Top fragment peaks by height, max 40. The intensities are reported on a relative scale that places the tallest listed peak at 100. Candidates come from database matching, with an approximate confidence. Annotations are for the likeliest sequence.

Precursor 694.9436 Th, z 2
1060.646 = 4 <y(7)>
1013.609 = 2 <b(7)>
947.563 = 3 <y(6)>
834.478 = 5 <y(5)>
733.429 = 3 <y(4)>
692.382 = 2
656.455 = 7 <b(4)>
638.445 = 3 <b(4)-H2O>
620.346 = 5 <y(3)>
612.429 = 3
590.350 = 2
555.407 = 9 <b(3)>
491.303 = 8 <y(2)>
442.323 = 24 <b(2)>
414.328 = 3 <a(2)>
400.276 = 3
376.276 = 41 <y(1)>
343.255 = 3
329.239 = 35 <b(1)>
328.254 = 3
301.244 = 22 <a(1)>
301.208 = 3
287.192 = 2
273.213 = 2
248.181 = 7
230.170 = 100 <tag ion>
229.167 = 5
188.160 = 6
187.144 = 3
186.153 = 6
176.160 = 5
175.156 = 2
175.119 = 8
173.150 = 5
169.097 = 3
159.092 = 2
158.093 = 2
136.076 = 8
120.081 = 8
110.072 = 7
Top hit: (tmt)-VLLTLEDK(tmt)
P(correct): 0.99
Precursor error: +2.5 ppm | Intensity explained: 73% | Bonds covered: 7 of 7

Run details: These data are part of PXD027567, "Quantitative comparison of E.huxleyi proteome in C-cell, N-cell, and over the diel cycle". Derived from Emiliania huxleyi. Proteolysis: trypsin. Run on Q Exactive HF, fragmented with HCD.